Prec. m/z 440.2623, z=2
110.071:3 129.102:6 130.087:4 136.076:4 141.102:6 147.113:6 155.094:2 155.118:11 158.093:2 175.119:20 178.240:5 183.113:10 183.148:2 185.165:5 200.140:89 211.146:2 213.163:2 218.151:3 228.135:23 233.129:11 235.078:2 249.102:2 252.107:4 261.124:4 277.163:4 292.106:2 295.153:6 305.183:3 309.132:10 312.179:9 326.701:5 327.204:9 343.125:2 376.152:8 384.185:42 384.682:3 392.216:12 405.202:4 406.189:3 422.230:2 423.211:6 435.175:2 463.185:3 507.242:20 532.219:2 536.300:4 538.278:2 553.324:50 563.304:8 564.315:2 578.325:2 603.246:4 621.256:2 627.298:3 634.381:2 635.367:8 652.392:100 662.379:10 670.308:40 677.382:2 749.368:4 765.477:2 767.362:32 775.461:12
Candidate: NIVLQHR (prob. 98%)
PTMs: none | Formula: C38H66N14O10 | Theoretical neutral mass: 878.5086 Da | Matched intensity: 52% | Backbone bonds with an ion: 5 of 6 | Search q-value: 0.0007 | Measured neutral mass: 878.510 Da
Marked peaks:
m/z 110.07: imm(H)
m/z 158.09: y1-NH3
m/z 175.12: y1
m/z 185.17: IV-CO internal
m/z 200.14: a2
m/z 213.16: IV internal
m/z 228.14: b2
m/z 277.16: y4++
m/z 295.15: y2-NH3
m/z 312.18: y2
m/z 326.70: y5++
m/z 327.20: b3
m/z 422.23: y3-H2O
m/z 423.21: y3-NH3
m/z 536.30: y4-NH3
m/z 553.32: y4
m/z 635.37: y5-NH3
m/z 652.39: y5
m/z 765.48: y6

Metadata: This one is from Pyropia haitanensis. Conditions of this sample: material: thalli; treatment: desiccation to 5% relative water content. Digestion enzyme: trypsin. Note that the data were acquired on Orbitrap Fusion Lumos with HCD fragmentation.